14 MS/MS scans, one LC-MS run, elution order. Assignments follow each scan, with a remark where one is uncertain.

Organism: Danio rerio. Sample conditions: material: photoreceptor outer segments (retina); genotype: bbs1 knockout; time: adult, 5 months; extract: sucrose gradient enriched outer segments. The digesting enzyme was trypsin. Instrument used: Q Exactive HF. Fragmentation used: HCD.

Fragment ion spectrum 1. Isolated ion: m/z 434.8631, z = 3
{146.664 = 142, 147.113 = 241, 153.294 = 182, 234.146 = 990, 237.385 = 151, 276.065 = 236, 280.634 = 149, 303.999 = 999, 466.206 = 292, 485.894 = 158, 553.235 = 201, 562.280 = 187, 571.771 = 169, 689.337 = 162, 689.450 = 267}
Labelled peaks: 147.113 [y_1+]; 234.146 [y_2+]; 562.280 [y_5+]; 571.771 [y_10++]; 276.065 [b_2+]; 466.206 [internal-HNVD]
Rank 1: C[Carbamidomethyl]DLQSHNVDSK (very likely)
Theoretical neutral mass: 1301.5670 Da
Error: +0.3 ppm
Share of listed intensity explained: 47%
Neutral mass: 1301.567 Da

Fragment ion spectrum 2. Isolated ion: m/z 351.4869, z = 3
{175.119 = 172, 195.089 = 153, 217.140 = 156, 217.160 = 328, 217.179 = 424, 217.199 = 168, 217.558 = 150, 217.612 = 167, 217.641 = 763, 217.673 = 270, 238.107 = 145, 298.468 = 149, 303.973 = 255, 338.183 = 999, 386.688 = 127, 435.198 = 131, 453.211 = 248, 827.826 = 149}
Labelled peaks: 175.119 [y_1+]; 338.183 [y_2+]; 453.211 [b_4+]; 435.198 [b_4-H2O+]
Rank 1: DTHVM[Oxidation]DYR (likely)
Neutral mass: 1051.439 Da

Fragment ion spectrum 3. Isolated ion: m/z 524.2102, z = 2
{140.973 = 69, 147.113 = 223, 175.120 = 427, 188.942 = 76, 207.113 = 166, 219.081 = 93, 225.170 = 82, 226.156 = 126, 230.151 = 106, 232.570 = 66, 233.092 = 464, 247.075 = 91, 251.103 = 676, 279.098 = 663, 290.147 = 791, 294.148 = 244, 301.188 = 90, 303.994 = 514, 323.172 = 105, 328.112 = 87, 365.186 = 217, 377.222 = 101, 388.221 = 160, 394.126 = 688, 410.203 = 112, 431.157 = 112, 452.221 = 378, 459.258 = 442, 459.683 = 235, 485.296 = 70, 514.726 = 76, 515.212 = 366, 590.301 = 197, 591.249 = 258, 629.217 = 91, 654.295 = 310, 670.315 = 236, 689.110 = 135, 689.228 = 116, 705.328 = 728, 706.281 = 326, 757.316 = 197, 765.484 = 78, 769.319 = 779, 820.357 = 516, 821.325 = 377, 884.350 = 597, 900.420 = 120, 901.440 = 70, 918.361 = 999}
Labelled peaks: 147.113 [y_1+]; 294.148 [y_2+]; 365.186 [y_3+]; 452.221 [y_4+]; 654.295 [y_6+]; 769.319 [y_7+]; 884.350 [y_8+]; 279.098 [b_2+]; 394.126 [b_3+]; 230.151 [y_2-CH4SO+]; 301.188 [y_3-CH4SO+]; 388.221 [y_4-CH4SO+]; 459.258 [y_5-CH4SO+]; 590.301 [y_6-CH4SO+]; 705.328 [y_7-CH4SO+]; 820.357 [y_8-CH4SO+]; 251.103 [a_2+]
Rank 1: YDDMASAM[Oxidation]K (very likely); alternatively YDDMAASM[Oxidation]K (long shot)
Theoretical neutral mass: 1046.4049 Da
Error: +0.9 ppm
Share of listed intensity explained: 49%
Neutral mass: 1046.406 Da
Further peaks fit a co-eluting peptide: KPDDWDDR, charge 2, m/z 523.73; its peaks: 175.120 [y_1+]; 226.156 [b_2+]; 290.147 [y_2+]; 591.249 [y_4+]; 706.281 [y_5+]; 757.316 [b_6+]; 918.361 [y_7+]

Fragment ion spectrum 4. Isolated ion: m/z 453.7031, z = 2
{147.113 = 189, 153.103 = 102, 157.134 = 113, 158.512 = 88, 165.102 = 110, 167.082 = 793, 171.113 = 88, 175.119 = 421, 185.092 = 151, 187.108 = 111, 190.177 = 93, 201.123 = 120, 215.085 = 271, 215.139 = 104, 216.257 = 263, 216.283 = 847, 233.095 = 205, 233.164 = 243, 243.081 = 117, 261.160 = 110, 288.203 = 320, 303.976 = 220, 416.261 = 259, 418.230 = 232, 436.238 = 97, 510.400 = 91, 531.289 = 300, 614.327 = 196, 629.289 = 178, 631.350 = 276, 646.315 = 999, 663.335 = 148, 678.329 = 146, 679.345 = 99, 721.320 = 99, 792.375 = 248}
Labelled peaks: 175.119 [y_1+]; 288.203 [y_2+]; 416.261 [y_3+]; 531.289 [y_4+]; 646.315 [y_5+]; 629.289 [y_5-NH3+]; 243.081 [b_2-H2O+]; 233.095 [a_2+]
Rank 1: EMDDQIR (very likely)
Theoretical neutral mass: 905.3913 Da
Error: +0.4 ppm
Share of listed intensity explained: 33%
Neutral mass: 905.392 Da

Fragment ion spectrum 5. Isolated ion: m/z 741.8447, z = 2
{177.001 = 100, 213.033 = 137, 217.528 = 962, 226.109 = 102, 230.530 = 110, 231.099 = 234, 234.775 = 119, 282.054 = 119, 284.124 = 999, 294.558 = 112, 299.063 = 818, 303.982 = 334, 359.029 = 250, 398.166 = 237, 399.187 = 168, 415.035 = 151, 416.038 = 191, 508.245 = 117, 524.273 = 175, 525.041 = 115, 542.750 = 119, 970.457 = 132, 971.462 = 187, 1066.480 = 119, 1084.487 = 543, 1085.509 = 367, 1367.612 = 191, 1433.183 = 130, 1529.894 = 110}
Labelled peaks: 231.099 [y_2+]; 399.187 [y_4+]; 524.273 [b_5+]; 970.457 [b_10+]; 1084.487 [b_11+]; 542.750 [b_11++]; 1367.612 [b_14+]; 284.124 [y_3-H2O+]; 1066.480 [b_11-H2O+]; 398.166 [internal-NPAD]
Rank 1: HSISVGSSSQNPADP (very likely)
Theoretical neutral mass: 1481.6746 Da
Error: +0.1 ppm
Share of listed intensity explained: 39%
Neutral mass: 1481.675 Da

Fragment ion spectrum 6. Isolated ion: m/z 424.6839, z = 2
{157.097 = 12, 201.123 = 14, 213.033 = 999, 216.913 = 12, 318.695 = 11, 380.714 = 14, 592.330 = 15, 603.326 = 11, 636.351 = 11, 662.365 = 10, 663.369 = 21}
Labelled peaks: -
Rank 1: unassigned
Neutral mass: 847.353 Da

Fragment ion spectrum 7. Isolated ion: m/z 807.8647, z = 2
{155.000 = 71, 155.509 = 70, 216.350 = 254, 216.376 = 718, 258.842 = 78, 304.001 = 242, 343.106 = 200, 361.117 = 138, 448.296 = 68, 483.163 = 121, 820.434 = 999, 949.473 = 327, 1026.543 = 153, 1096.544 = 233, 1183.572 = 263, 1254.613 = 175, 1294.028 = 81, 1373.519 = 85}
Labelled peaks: 820.434 [y_7+]; 949.473 [y_8+]; 1096.544 [y_9+]; 1183.572 [y_10+]; 1254.613 [y_11+]; 361.117 [b_3+]; 343.106 [b_3-H2O+]
Rank 1: EAC[Carbamidomethyl]ASFEPGSIQYR (very likely)
Theoretical neutral mass: 1613.7144 Da
Error: +0.3 ppm
Share of listed intensity explained: 55%
Neutral mass: 1613.715 Da

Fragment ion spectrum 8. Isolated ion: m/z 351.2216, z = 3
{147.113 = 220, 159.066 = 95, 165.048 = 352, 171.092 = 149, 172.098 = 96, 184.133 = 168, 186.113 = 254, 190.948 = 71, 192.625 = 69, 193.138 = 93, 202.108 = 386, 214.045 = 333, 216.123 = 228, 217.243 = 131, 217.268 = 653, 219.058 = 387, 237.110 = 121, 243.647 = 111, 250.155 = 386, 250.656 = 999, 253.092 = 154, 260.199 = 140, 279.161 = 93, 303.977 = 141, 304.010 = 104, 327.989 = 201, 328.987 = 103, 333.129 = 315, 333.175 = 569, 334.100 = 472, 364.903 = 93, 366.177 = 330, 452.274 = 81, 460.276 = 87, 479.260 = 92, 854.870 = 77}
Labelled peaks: 147.113 [y_1+]; 260.199 [y_2+]; 366.177 [b_3+]; 479.260 [b_4+]
Rank 1: LDHIVTIIK (toss-up)
Neutral mass: 1050.643 Da

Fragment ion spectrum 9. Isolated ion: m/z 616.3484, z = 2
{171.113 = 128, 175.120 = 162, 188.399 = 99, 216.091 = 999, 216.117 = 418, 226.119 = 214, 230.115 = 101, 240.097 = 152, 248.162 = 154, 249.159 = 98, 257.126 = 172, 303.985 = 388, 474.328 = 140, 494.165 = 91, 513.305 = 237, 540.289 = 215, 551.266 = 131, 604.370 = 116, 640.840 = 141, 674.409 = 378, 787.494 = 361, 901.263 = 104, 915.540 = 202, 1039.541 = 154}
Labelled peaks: 248.162 [y_2+]; 474.328 [y_4+]; 674.409 [y_6+]; 787.494 [y_7+]; 915.540 [y_8+]; 513.305 [y_9-H2O++]
Rank 1: TSQQIAELITK (very likely)
Theoretical neutral mass: 1230.6820 Da
Error: +0.2 ppm
Share of listed intensity explained: 27%
Neutral mass: 1230.682 Da

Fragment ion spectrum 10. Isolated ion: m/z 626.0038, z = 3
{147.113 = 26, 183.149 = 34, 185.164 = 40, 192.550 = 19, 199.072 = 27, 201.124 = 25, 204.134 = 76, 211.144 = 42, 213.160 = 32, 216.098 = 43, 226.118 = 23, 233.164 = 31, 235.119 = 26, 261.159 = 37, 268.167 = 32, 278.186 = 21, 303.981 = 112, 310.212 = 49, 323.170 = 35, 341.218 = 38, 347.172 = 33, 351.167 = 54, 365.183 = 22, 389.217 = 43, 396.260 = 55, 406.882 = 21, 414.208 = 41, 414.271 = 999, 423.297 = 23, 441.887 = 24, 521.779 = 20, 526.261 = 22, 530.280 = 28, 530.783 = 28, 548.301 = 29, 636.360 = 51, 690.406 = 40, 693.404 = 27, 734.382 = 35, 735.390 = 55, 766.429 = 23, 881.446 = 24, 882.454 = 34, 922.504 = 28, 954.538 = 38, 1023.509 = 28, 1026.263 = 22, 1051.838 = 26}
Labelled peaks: 147.113 [y_1+]; 922.504 [y_8+]; 530.280 [y_9++]; 636.360 [y_11++]; 766.429 [y_13++]; 216.098 [b_2+]; 521.779 [y_9-NH3++]; 199.072 [b_2-NH3+]; 526.261 [b_9-NH3++]; 530.783 [y_9++ isotope]
Rank 1: TNEFIVIHNGIITNYK (very likely)
Theoretical neutral mass: 1874.9890 Da
Error: +0.3 ppm
Share of listed intensity explained: 11%
Neutral mass: 1874.990 Da

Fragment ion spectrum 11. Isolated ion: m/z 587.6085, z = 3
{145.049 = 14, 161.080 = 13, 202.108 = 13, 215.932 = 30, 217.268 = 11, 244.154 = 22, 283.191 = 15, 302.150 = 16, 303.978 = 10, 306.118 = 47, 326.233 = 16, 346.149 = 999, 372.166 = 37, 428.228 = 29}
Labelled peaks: -
Rank 1: no confident match
Neutral mass: 1759.804 Da

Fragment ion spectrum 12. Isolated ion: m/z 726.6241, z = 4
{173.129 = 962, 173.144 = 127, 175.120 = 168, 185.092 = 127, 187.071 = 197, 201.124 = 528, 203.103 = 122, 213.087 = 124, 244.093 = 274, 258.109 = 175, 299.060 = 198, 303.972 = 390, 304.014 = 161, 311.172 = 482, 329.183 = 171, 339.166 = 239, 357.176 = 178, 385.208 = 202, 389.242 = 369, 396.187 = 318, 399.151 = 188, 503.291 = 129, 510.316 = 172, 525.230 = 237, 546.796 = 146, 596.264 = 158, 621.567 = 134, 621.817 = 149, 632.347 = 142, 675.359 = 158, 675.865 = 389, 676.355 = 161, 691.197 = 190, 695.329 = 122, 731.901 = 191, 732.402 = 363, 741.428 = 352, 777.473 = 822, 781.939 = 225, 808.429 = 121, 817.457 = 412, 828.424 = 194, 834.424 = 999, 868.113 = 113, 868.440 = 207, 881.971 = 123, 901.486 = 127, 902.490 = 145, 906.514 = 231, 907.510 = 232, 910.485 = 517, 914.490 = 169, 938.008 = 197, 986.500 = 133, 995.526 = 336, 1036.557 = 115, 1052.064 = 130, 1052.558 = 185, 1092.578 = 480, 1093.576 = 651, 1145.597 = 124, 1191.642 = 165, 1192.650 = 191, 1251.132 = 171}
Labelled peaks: 175.120 [y_1+]; 741.428 [y_7+]; 902.490 [y_17++]; 938.008 [y_18++]; 995.526 [y_19++]; 1052.064 [y_20++]; 1251.132 [y_24++]; 834.424 [y_24+++]; 868.113 [y_25+++]; 201.124 [b_2+]; 385.208 [b_4-H2O+]; 173.129 [a_2+]; 258.109 [internal-ADA]; 399.151 [internal-PDAD]; 868.440 [y_25+++ isotope]; 1052.558 [y_20++ isotope]
Rank 1: TVTTPDADLDASTLAHTLTHTPADAVLR (very likely)
Theoretical neutral mass: 2902.4672 Da
Error: +0.0 ppm
Share of listed intensity explained: 31%
Neutral mass: 2902.467 Da
Further peaks fit a co-eluting peptide: EGGLGEAVLSAVGEEPGIVVHR, charge 3, m/z 725.72; its peaks: 187.071 [b_2+]; 244.093 [b_3+]; 357.176 [b_4+]; 510.316 [y_4+]; 777.473 [y_7+]; 906.514 [y_8+]; 1092.578 [y_10+]; 1191.642 [y_11+]

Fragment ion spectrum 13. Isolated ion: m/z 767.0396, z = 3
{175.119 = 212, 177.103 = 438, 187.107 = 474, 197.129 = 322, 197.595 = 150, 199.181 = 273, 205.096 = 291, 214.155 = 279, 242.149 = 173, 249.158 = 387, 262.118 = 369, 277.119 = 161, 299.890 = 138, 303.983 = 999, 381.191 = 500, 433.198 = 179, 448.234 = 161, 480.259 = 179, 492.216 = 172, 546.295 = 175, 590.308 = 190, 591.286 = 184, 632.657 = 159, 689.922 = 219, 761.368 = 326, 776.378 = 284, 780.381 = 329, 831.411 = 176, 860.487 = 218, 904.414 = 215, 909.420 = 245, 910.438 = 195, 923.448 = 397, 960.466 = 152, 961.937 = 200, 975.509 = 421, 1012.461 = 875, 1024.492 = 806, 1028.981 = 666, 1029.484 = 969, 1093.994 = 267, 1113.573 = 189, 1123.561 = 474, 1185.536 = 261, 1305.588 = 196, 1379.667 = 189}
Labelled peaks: -
Rank 1: no confident match
Neutral mass: 2298.097 Da
A peptide near this m/z would explain some peaks: GFGFVTFADAASVDK, charge 2, m/z 766.38; its peaks: 205.096 [b_2+]; 262.118 [b_3+]; 776.378 [y_8+]; 923.448 [y_9+]; 1024.492 [y_10+]; 1123.561 [y_11+]

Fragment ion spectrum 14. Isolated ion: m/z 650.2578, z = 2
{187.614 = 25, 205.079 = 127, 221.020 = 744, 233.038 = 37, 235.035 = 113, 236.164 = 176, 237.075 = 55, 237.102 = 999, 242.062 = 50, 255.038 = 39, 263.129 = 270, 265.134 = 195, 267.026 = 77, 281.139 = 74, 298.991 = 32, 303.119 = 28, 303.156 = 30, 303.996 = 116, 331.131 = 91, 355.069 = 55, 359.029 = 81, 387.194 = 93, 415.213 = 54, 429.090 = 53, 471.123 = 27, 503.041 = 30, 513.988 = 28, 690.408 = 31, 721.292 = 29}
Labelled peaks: -
Rank 1: not identified
Neutral mass: 1298.501 Da